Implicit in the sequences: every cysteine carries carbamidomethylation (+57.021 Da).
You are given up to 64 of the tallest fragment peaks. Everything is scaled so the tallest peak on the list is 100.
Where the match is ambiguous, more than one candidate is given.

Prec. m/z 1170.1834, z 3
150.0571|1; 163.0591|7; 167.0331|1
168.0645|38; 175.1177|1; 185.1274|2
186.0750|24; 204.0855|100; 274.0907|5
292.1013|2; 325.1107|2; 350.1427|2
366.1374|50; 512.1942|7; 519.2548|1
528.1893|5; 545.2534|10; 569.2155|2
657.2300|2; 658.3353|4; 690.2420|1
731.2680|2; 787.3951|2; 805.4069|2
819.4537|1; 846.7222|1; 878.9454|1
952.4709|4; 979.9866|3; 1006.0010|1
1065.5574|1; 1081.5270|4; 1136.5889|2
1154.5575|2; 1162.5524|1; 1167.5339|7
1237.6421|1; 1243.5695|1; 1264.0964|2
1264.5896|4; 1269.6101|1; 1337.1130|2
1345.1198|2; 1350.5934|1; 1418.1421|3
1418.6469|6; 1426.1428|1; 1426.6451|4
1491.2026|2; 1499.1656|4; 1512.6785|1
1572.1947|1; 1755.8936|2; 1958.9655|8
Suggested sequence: YLGNATAIFFLPDEGK, glycosylated (about 1753 Da of glycan, composition uncertain) - strong, 90%
Measured neutral mass: 3507.528 Da
Labelled peaks:
168.0645 HexNAc-2H2O oxonium
185.1274 AI internal
186.0750 HexNAc-H2O oxonium
204.0855 HexNAc oxonium
366.1374 HexHexNAc oxonium
512.1942 HexHexNAcFuc oxonium
519.2548 b5
528.1893 Hex2HexNAc oxonium
545.2534 y5
658.3353 y6
787.3951 b8-NH3
805.4069 y7
952.4709 y8
979.9866 Y1 2+
1065.5574 y9
1081.5270 b10-NH3
1136.5889 y10
1154.5575 Y2+Fuc 2+
1162.5524 Y3 2+
1237.6421 y11
1243.5695 Y4 2+
1755.8936 Y0
1958.9655 Y1

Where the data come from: The digesting enzyme was trypsin. Precursors were fragmented using HCD.